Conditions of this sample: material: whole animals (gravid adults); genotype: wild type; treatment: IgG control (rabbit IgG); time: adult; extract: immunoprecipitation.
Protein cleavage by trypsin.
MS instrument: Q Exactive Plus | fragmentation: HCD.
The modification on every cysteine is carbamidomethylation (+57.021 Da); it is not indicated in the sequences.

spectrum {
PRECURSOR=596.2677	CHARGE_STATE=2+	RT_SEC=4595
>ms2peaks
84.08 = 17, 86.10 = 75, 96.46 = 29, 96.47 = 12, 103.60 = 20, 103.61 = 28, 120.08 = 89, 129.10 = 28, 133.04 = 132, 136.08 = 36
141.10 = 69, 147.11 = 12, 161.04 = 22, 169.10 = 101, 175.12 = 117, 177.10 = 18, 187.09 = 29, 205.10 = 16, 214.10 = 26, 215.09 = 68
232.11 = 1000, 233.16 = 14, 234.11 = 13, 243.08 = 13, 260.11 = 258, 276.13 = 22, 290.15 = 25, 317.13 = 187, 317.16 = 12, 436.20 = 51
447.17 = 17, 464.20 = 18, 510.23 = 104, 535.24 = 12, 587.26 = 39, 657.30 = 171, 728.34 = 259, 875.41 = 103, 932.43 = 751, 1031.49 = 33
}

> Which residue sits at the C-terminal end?
Arginine (R)

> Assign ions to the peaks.
175.12 y1 +R; 290.15 y2 +D; 510.23 y4 +GY; 657.30 y5 +F; 728.34 y6 +A; 875.41 y7 +F; 932.43 y8 +G; 1031.49 y9 +V; 260.11 b2 +CV; 317.13 b3 +G; 464.20 b4 +F; 535.24 b5 +A; 133.04 a1; 232.11 a2; 436.20 a4; 587.26 precursor-H2O^2; 177.10 int GF-CO; 205.10 int GF; 276.13 int GFA; 120.08 F immonium; 136.08 Y immonium

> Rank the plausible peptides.
CVGFAFGYDR
Confidence: 99%